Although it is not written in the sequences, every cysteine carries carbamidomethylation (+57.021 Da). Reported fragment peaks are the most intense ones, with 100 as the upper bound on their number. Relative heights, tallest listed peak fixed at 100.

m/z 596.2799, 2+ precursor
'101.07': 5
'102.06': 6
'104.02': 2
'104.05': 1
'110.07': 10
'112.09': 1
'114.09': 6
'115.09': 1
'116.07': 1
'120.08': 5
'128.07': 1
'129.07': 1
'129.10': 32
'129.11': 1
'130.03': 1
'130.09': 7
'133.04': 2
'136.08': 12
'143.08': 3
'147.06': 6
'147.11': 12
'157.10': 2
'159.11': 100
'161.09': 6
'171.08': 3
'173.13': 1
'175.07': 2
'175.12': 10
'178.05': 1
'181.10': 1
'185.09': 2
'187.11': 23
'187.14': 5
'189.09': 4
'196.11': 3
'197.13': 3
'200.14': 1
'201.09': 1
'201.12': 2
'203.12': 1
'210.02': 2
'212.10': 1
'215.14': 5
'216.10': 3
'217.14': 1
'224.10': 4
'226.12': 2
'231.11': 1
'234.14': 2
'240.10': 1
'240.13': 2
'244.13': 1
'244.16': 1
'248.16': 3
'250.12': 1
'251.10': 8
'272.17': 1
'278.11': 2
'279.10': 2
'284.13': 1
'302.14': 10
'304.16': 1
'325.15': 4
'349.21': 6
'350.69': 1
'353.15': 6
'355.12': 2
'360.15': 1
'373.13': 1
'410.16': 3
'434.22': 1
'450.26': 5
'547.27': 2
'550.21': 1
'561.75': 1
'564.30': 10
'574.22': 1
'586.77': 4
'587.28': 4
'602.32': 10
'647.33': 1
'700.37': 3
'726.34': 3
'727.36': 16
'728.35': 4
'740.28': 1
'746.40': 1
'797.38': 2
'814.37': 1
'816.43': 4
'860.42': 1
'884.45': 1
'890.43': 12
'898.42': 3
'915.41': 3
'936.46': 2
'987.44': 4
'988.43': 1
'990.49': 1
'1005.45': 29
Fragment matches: {"147.11": "y1", "248.16": "y2", "349.21": "y3", "450.26": "y4", "564.30": "y5", "727.36": "y6", "890.43": "y7", "1005.45": "y8", "187.11": "b2", "302.14": "b3", "129.10": "y1-H2O", "130.09": "y1-NH3", "547.27": "y5-NH3", "987.44": "y8-H2O", "988.43": "y8-NH3", "284.13": "b3-H2O", "159.11": "a2", "587.28": "prec-H2O 2+", "216.10": "internal NT", "250.12": "internal YN-CO", "251.10": "internal DY-CO", "278.11": "internal YN", "279.10": "internal DY", "136.08": "Y immonium"}
Candidates, best first:
#1 SVDYYNTTTK (confidence 0.99)
Chemical formula: C52H78N12O20
Precursor mass error: -0.2 ppm
Share of listed intensity explained: 61%
Cleavages seen: 8 of 9
Source protein: A-kinase anchor protein 3 (AKAP3, O75969)
Observed mass: 1190.545 Da
Order not fixed by the main ion series: S1-V2

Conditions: Organism of origin: Homo sapiens. Sample details: material: ejaculated spermatozoa. The fragmentation method was HCD.